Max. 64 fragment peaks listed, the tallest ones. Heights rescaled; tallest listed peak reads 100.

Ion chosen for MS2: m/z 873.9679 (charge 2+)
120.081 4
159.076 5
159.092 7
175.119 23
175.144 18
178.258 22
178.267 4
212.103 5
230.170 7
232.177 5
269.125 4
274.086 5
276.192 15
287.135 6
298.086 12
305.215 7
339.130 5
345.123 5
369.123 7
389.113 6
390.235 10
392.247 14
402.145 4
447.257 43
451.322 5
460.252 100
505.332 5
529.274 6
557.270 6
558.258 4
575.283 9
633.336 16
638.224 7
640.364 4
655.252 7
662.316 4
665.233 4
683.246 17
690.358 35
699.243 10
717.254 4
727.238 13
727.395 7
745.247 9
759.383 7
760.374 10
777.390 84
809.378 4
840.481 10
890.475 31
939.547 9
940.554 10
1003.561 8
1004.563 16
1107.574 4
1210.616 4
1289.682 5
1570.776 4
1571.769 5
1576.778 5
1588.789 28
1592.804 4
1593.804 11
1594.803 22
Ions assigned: 175.119: y1 +R, 460.252: y4 +GVE, 1107.574: y10, 392.247: b1 +[TMTpro]-S, 640.364: b3 +FT, 727.395: b4 +S, 840.481: b5 +L, 939.547: b6 +V, 287.135: y2-17, 557.270: y5-17, 120.081: imm F, 305.215: whole tag, 940.554: b6 M+1
Best hit: [TMTpro]-SFTSLVFSNGVER - 90%
Modified residues: a TMTpro tag on the N-terminus | Calculated mass: 1745.9273 Da | Precursor mass error: -3.5 ppm | Protein: Titin (Ttn, A2ASS6) | Organism: Mus musculus | Precursor neutral mass: 1745.921 Da | Order not shown by the fragments: F2-T3, F7-N9, G10-E12

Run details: Species sampled: Mus musculus. Sample details: material: heart. Cleaved with trypsin. The spectra come from Orbitrap Fusion Lumos, and fragmentation was by HCD.